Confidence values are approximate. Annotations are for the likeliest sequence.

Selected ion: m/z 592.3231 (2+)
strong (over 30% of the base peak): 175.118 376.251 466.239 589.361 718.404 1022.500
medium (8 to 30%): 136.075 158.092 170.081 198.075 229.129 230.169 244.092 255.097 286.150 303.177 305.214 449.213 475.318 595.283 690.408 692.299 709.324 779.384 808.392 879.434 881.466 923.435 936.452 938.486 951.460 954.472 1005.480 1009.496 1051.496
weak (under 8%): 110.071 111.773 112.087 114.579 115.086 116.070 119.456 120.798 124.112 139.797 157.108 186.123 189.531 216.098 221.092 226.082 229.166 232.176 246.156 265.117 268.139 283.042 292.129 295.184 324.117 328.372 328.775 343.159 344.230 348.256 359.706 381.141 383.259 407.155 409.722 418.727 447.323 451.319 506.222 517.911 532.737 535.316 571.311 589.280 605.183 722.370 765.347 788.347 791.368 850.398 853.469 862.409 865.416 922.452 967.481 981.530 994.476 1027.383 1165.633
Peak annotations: 112.09 = immonium R-17 | 136.08 = immonium Y | 157.11 = y1-18 | 158.09 = y1-17 | 175.12 = y1 | 216.10 = NE-28 internal | 221.09 = YG internal | 226.08 = NE-18 internal | 229.13 = y2-17 | 244.09 = NE internal | 246.16 = y2 | 286.15 = y3-17 | 292.13 = YGA internal | 303.18 = y3 | 305.21 = tag ion | 343.16 = VNE internal | 348.26 = a1 | 376.25 = b1 | 407.16 = NEY internal | 447.32 = a2 | 449.21 = y4-17 | 466.24 = y4 | 475.32 = b2 | 506.22 = VNEY internal | 589.36 = b3 | 595.28 = y5 | 690.41 = a4 | 692.30 = y6-17 | 709.32 = y6 | 718.40 = b4 | 791.37 = y7-17 | 808.39 = y7 | 853.47 = a5 | 881.47 = b5 | 938.49 = b6
Proposed peptides:
1) [TMTpro]-AVNEYGAR | 99%
Theoretical neutral mass: 1182.6318 Da
Mass error: -0.1 ppm
Share of listed intensity explained: 60%
Protein: Striated muscle-specific serine/threonine-protein kinase (Speg, Q62407)
Stretches of unproven order: none

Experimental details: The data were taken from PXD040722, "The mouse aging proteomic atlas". The analysed material came from Mus musculus. Sample conditions: strain: C57BL/6J; genotype: wild type; mixed in run: ages 6, 15, 24 and 30 months. Digestion protease: trypsin. MS used: Orbitrap Fusion Lumos.